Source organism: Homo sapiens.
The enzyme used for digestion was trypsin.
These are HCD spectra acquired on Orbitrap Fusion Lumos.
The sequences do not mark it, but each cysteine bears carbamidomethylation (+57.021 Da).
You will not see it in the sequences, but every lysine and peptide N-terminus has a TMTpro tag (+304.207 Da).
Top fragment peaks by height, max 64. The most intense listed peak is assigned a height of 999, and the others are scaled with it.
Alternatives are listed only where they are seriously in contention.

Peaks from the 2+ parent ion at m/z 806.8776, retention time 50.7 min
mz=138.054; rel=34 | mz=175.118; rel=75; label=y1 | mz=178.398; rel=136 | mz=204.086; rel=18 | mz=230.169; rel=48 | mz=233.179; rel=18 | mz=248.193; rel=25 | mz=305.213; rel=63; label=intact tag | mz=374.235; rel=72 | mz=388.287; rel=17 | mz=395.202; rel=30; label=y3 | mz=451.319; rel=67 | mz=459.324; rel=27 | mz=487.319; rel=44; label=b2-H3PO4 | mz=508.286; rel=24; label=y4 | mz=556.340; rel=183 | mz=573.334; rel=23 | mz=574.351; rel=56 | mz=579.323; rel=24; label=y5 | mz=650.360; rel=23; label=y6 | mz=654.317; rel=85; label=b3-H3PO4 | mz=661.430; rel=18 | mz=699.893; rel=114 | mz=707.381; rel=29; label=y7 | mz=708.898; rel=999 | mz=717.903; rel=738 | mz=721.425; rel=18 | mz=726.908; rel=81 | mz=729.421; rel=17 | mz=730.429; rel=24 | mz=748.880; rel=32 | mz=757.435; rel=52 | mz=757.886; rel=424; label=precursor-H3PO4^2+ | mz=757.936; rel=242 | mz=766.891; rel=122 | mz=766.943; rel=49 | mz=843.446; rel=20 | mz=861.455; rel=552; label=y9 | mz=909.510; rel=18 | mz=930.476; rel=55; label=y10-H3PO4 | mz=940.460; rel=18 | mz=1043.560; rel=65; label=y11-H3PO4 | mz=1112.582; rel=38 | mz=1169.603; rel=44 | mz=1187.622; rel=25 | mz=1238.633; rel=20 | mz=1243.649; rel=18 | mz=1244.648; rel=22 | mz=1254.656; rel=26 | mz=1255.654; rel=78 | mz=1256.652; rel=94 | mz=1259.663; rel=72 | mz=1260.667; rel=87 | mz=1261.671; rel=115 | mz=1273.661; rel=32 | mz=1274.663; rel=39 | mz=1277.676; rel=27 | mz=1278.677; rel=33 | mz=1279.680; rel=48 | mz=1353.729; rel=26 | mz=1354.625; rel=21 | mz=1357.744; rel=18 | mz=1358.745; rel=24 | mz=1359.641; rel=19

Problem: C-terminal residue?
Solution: Arginine, i.e. R.

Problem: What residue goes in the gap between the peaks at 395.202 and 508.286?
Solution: The separation is 113.084, consistent with leucine or isoleucine (L/I) at residue mass 113.084.

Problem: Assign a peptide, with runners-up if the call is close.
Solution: S[Phospho]LS[Phospho]PGGAALGYR
Confidence in the match: 0.99
Not ruled out: none close

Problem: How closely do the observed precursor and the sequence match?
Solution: From the calculated m/z, 806.8765, an error of +1.4 ppm follows.

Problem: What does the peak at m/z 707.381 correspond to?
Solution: m/z 707.381 is due to y7, that is, the last 7 residues (GAALGYR), charge 1+.

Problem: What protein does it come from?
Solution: RNA-binding protein 15 (RBM15, Q96T37), residues 292 to 303.

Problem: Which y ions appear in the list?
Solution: y1, y3, y4, y5, y6, y7 and y9.